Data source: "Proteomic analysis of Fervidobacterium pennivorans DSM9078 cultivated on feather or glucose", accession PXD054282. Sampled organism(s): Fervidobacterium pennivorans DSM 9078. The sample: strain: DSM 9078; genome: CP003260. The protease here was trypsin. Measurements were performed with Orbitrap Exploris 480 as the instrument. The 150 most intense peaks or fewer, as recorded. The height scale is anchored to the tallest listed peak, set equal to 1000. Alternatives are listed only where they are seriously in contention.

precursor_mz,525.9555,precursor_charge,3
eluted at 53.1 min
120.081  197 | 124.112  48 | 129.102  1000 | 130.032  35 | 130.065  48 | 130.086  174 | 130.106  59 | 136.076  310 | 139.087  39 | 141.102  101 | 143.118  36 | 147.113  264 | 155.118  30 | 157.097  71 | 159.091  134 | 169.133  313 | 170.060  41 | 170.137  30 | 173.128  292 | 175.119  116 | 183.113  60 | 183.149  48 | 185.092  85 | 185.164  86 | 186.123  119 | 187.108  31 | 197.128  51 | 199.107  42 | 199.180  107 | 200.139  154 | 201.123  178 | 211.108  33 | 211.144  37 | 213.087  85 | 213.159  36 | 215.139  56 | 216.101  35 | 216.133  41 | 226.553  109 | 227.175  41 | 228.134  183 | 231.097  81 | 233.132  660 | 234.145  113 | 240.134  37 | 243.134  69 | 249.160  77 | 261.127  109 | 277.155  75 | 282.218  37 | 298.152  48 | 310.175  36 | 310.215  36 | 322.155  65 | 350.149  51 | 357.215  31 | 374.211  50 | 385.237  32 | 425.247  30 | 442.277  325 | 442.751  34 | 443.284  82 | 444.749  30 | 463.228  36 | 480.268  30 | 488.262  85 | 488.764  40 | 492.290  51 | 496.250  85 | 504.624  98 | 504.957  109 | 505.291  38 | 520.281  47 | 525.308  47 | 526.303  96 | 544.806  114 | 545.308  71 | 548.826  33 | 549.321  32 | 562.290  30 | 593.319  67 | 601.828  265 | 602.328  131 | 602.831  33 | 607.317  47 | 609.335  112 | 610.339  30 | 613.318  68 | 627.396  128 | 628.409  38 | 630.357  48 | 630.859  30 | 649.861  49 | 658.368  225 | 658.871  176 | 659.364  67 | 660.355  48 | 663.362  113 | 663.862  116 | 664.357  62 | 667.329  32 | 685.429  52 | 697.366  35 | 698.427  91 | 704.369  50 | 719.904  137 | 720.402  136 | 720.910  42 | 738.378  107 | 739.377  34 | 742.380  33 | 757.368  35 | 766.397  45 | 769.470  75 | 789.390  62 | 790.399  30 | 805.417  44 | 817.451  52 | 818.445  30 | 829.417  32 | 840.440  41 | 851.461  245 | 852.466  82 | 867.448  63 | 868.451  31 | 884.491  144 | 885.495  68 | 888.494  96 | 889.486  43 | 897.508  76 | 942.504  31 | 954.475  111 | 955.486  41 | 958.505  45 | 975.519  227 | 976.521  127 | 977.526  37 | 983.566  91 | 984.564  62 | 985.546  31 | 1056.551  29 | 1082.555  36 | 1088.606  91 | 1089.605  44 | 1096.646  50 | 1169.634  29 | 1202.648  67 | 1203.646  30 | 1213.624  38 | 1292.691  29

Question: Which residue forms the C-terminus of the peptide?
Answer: Lysine, i.e. K.

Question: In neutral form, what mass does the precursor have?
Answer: Applying (m/z − 1.00728) × 3 yields 1574.845 Da.

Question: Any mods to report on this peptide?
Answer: Yes. Mods: oxidation on M1.

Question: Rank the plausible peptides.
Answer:
  M[Oxidation]IINLSAIRENASK: firm

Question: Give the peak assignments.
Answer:
y1-H2O	129.10
y1-NH3	130.09
y1	147.11
b2-CH4SO	197.13
y2-H2O	216.13
a2	233.13
y2	234.15
b2	261.13
b3	374.21
y8(2+)	444.75
p-CH4SO(3+)	504.62
p-CH4SO(3+) isotope	504.96
p-CH4SO(3+) 2nd isotope	505.29
p-NH3(3+)	520.28
y10(2+)	544.81
y10(2+) isotope	545.31
y11-NH3(2+)	593.32
y11(2+)	601.83
y11(2+) isotope	602.33
y11(2+) 2nd isotope	602.83
y12-NH3(2+)	649.86
y12(2+)	658.37
y12(2+) isotope	658.87
y6	704.37
b7-NH3	742.38
y7	817.45
y8	888.49
y9	975.52
y9 isotope	976.52
y9 2nd isotope	977.53
y10	1088.61
y10 isotope	1089.61
y11	1202.65
y11 isotope	1203.65
Probable co-eluting peptide: KWYLVDAAGKPLGR, charge 3, m/z 525.30; its peaks: y1 175.12, y4 442.28, y6 627.40, y7 698.43, y8 769.47, y9 884.49, y10 983.57, y11 1096.65